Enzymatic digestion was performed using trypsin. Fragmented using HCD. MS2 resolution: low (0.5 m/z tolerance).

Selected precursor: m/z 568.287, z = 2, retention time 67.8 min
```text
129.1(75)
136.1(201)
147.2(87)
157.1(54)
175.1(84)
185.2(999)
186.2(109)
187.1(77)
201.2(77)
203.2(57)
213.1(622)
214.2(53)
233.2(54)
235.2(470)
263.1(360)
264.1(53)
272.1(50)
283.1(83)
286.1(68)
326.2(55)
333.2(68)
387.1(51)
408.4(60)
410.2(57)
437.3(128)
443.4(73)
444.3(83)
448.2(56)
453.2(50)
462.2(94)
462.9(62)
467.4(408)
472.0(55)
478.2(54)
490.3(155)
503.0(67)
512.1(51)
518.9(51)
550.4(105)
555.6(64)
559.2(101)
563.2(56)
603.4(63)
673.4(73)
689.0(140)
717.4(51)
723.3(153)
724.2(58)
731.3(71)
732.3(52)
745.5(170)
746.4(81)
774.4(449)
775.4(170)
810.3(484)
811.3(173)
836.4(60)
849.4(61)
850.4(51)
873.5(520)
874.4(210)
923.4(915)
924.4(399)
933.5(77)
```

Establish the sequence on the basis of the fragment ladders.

The uncharged mass of the precursor at m/z 568.287 (2+) is 1134.559 Da.

y ions in order from the C-terminus, measured from water plus a proton (19.018):
y1 147.2: +128.2 = K/Q
y 333.2: +186.0 = possibly W, or A + D, or E + G, or S + V
y 448.2: +115.0 = D
y 563.2: +115.0 = D
y 723.3: +160.1 = C(+57.02)
y 810.3: +87.0 = S
y 923.4: +113.1 = L/I
From the final y ion to the full peptide (MH+): 212.2 = possibly D + P, or L/I + V

In the b series, reading runs from the N-terminus and begins at a proton (1.007):
b2 213.1: +212.1 = possibly D + P, or L/I + V
b3 326.2: +113.1 = L/I

From these steps alone: (212.1 Da)LSC(+57.02)DD(186.0 Da)(K/Q). I and L are not distinguished.

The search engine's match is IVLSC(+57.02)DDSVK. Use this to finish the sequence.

The gap of 212.1 is IV, calculated 212.152.
The gap of 186.0 is SV, calculated 186.100.
Peptide mass: 1134.559 Da (calculated).

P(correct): 99%
Identified fragments:
- y1, 147.2
- y3, 333.2
- y4, 448.2
- y5, 563.2
- y6, 723.3
- y7, 810.3
- y8, 923.4
- y8(2+), 462.2
- b2, 213.1
- b3, 326.2
- y1-H2O, 129.1
- a2, 185.2
- p-H2O(2+), 559.2
- y6 M+1, 724.2
- y7 M+1, 811.3
- y8 M+1, 924.4